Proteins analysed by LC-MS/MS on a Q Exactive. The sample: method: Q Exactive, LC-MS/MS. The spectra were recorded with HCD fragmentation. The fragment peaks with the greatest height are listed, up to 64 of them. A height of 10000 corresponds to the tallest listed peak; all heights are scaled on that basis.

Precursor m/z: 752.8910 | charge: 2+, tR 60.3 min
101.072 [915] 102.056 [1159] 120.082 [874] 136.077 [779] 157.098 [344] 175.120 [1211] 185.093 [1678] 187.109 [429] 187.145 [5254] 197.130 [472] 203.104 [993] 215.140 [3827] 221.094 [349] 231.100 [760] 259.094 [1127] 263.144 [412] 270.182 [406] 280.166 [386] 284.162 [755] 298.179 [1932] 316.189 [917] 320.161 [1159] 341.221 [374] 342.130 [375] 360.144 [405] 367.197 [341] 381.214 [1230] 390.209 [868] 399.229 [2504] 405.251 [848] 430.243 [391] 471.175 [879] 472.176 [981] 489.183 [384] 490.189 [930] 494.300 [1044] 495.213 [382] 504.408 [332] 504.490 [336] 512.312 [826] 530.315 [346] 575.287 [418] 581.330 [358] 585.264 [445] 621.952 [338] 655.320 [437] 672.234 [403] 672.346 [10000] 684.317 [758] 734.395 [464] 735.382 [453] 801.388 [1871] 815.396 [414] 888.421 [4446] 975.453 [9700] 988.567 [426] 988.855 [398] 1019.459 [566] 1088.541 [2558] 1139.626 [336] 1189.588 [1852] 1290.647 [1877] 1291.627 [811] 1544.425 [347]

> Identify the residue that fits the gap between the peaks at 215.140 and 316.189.
Taking the difference yields 101.049, in agreement with threonine (T), residue mass 101.048.

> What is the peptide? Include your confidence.
TLTTLSSEPGQSQR (confidence 99%)

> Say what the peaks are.
y(1): 175.12
y(3): 390.21
y(5): 575.29
y(6): 672.35
y(7): 801.39
y(8): 888.42
y(9): 975.45
y(10): 1088.54
y(11): 1189.59
b(2): 215.14
b(3): 316.19
y(6)-NH3: 655.32
b(2)-H2O: 197.13
b(3)-H2O: 298.18
b(4)-H2O: 399.23
b(5)-H2O: 512.31
a(2): 187.15
internal-TT-H2O: 185.09
internal-TT: 203.10
immonium Q: 101.07
immonium E: 102.06

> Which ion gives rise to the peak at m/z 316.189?
m/z 316.189 is due to b(3), that is, the first 3 residues (TLT), charge 1+.

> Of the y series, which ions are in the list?
y1, y3, y5, y6, y7, y8, y9, y10 and y11.